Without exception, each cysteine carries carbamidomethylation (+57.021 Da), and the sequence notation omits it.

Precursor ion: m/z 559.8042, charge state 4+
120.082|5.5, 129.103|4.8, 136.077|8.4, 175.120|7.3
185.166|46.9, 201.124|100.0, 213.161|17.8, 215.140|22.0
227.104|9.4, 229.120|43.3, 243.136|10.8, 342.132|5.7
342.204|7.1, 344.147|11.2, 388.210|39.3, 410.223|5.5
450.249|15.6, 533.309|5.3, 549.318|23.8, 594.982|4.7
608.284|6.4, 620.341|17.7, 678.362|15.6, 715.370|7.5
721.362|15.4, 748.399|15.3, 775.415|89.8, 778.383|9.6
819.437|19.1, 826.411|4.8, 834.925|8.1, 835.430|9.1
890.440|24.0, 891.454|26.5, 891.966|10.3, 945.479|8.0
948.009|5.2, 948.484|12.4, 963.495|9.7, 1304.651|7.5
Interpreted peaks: {"533.309": "y4", "620.341": "y5", "748.399": "y6", "819.437": "y7", "410.223": "y7^2", "948.484": "y8", "1304.651": "y12", "721.362": "y13^2", "778.383": "y14^2", "834.925": "y15^2", "948.009": "y17^2", "213.161": "b2", "342.204": "b3", "129.103": "y1-H2O", "826.411": "y15-NH3^2", "185.166": "a2", "835.430": "y15^2+i"}
Suggested sequence: IVEILLNHGADIEAQSERTK
Conf.: 0.99
Chemical formula: C96H162N28O33; Calculated mass: 2235.1859 Da; Explained intensity: 30%; Bond coverage: 11 of 19; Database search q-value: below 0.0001; Taxon: Trichoplusia ni

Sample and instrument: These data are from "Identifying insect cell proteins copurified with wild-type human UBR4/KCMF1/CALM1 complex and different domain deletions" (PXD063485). The biological material was derived from Trichoplusia ni. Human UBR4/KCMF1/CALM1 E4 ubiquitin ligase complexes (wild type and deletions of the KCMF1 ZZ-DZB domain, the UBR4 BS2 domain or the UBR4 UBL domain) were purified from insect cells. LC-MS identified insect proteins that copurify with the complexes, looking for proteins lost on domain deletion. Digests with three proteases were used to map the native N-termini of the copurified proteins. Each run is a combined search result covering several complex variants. Sample conditions: strain: High Five cells; material: purified recombinant human UBR4/KCMF1/CALM1 complex with copurified insect proteins; extract: HisTrap affinity and size-exclusion purification. Protease used: trypsin. Spectra were recorded on Orbitrap Exploris 480 using HCD fragmentation.